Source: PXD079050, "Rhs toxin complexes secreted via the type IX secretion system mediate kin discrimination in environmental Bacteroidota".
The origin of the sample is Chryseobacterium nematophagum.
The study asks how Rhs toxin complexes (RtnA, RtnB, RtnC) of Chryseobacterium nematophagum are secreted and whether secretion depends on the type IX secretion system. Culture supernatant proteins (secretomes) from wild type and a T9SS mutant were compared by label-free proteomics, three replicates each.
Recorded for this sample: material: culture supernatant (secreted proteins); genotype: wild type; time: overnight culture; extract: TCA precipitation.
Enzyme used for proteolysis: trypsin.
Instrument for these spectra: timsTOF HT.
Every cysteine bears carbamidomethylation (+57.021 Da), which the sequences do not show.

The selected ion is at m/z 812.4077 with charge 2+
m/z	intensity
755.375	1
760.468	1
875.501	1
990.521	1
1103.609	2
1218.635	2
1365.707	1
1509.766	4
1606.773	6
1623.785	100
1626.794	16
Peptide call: NGSFDIDDRISLGSK
Match confidence: fairly high, 90%
Modifications: none; Formula: C68H110N20O26; Monoisotopic mass: 1622.7900 Da; Precursor mass error: +6.7 ppm; Backbone bonds with an ion: 7 of 14
Peak labels:
755.375  y(14)++
760.468  y(7)
875.501  y(8)
990.521  y(9)
1103.609  y(10)
1218.635  y(11)
1365.707  y(12)
1509.766  y(14)